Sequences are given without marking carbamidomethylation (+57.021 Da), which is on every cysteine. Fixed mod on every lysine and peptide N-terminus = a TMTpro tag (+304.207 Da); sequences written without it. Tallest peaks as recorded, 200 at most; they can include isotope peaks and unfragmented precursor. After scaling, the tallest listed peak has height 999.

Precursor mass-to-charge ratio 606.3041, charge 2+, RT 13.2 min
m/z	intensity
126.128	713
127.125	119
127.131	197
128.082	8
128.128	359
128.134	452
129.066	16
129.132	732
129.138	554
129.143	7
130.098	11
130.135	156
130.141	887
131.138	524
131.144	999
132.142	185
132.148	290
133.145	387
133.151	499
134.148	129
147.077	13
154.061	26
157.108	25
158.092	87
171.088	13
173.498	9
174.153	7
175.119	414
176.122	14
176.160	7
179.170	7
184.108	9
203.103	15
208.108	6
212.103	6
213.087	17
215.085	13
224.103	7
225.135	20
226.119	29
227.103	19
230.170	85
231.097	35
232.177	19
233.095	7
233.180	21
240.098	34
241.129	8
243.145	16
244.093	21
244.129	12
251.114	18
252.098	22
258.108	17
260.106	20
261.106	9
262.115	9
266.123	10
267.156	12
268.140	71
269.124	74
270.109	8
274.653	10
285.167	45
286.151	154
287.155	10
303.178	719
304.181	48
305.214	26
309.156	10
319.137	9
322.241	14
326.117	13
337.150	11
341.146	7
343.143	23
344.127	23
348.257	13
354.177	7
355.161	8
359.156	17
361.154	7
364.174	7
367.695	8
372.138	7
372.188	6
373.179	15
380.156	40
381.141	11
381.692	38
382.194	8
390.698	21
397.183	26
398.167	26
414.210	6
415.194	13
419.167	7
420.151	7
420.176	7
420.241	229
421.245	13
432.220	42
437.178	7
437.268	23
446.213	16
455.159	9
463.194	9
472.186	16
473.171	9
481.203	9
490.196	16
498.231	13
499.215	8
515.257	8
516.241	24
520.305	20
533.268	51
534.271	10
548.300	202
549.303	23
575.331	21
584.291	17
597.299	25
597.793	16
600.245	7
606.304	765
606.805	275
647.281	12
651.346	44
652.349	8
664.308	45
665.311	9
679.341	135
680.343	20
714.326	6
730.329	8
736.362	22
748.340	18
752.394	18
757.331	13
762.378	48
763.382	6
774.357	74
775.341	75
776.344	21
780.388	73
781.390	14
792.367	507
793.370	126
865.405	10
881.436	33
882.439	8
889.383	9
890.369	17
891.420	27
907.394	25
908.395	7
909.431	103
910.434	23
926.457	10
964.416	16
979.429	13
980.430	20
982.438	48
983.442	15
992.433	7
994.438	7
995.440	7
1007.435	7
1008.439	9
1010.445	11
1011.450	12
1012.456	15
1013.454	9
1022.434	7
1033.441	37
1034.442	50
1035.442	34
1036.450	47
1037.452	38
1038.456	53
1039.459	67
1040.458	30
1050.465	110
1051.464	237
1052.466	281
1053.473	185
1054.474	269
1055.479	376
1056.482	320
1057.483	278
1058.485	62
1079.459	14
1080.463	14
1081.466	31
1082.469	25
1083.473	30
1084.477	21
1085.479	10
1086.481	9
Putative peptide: DQMTEQR
Probability correct: 99%
Modifications: only the fixed ones
Chemical formula: C42[13C]7H83N13[15N]2O18S
Monoisotopic mass: 1210.5937 Da
Matched intensity: 75%
Bond coverage: 6 of 6
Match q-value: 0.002
Protein: Inositol 1,4,5-trisphosphate-gated calcium channel ITPR1 (Itpr1, P29994)
Species: Rattus norvegicus
Residues the ladder does not order: none
Matched peaks:
ion	m/z
reporter	131.14
reporter	130.14
precursor++	606.30
reporter	129.13
y2	303.18
reporter	126.13
reporter	129.14
reporter	131.14
y6	792.37
reporter	133.15
reporter	128.13
y1	175.12
reporter	133.15
reporter	128.13
reporter	132.15
precursor++ isotope	606.81
b1	420.24
b2	548.30
reporter	127.13
reporter	132.14
reporter	130.14
y2-NH3	286.15
b3	679.34
reporter	134.15
y6 isotope	793.37
reporter	127.13
b5	909.43
y1-NH3	158.09
y6-NH3	775.34
y6-H2O	774.36
b4	780.39
y4	533.27
b4-H2O	762.38
y2 isotope	304.18
y2-H2O	285.17
y5	664.31
a3	651.35
y3	432.22
internal-TE	231.10
internal-EQ-H2O	240.10
a5	881.44
b5-H2O	891.42
intact tag	305.21
y1-H2O	157.11
precursor-H2O++	597.30
y4-NH3	516.24
internal-QMT-H2O	343.14
b5 isotope	910.43
b2 isotope	549.30
y6-NH3 isotope	776.34
a2	520.31
b3 isotope	680.34
internal-QM	260.11
a4	752.39
internal-TE-H2O	213.09
internal-TEQ	359.16
internal-EQ	258.11
internal-QMTE	490.20
internal-TE-CO	203.10
b4 isotope	781.39
y1 isotope	176.12
internal-MT-H2O	215.09
b1 isotope	421.25
y3-NH3	415.19
y5-NH3	647.28
y4 isotope	534.27
y2-NH3 isotope	287.16
y5 isotope	665.31
a3 isotope	652.35
y4-H2O	515.26
a5 isotope	882.44
internal-TEQ-H2O	341.15
internal-QMT	361.15
internal-MT	233.10
reporter	129.14
y3-H2O	414.21
b4-H2O isotope	763.38

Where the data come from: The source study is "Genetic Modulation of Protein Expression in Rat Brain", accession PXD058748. The origin of the sample is Rattus norvegicus. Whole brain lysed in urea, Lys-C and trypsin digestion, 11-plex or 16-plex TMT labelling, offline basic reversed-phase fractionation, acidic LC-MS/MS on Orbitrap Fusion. Experimental condition: material: whole brain. Proteins were cut into peptides with trypsin. Fragment spectra were generated by HCD and measured on Orbitrap Fusion.